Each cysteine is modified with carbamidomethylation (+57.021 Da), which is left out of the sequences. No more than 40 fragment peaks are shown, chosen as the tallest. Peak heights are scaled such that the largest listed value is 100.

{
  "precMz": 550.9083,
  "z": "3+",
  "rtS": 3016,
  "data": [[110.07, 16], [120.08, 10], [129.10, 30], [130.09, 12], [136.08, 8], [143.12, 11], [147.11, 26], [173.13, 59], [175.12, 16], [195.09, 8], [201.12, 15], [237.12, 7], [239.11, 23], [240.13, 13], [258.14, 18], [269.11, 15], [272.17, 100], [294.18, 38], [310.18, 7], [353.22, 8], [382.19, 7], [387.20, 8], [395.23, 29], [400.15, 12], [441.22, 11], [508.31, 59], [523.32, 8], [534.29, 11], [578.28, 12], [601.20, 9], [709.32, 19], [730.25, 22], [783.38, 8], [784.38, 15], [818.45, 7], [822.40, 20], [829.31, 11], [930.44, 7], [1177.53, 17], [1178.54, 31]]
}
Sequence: THSDCEVIMHMYK
Assignment confidence: confident, 99%
Other candidates: none close
Modifications: only the fixed ones; Elemental formula: C69H107N19O22S3; Precursor error: +1.8 ppm; Share of listed intensity explained: 32%; Bonds covered: 9 of 12; Organism: Phaffia rhodozyma; Measured neutral mass: 1649.703 Da; Order taken from the database: T1-H2, S3-C5
Marked peaks:
* 110.07 = Imm-H
* 129.10 = y1-H2O+
* 130.09 = y1-NH3+
* 136.08 = Imm-Y
* 147.11 = y1+
* 239.11 = b2+
* 310.18 = y2+
* 382.19 = internal IMH
* 400.15 = internal MHM
* 441.22 = y3+
* 578.28 = y4+
* 601.20 = b5+
* 709.32 = y5+
* 730.25 = b6+
* 822.40 = y6+
* 829.31 = b7+

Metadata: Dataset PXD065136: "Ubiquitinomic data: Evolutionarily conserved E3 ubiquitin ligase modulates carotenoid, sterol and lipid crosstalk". The analysed material came from Phaffia rhodozyma. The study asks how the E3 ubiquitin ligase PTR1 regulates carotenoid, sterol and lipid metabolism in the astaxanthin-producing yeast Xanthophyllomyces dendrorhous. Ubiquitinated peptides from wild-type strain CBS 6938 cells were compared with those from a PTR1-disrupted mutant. The proteins underwent trypsin digestion. Fragmentation was carried out by HCD, with Q Exactive HF-X as the instrument.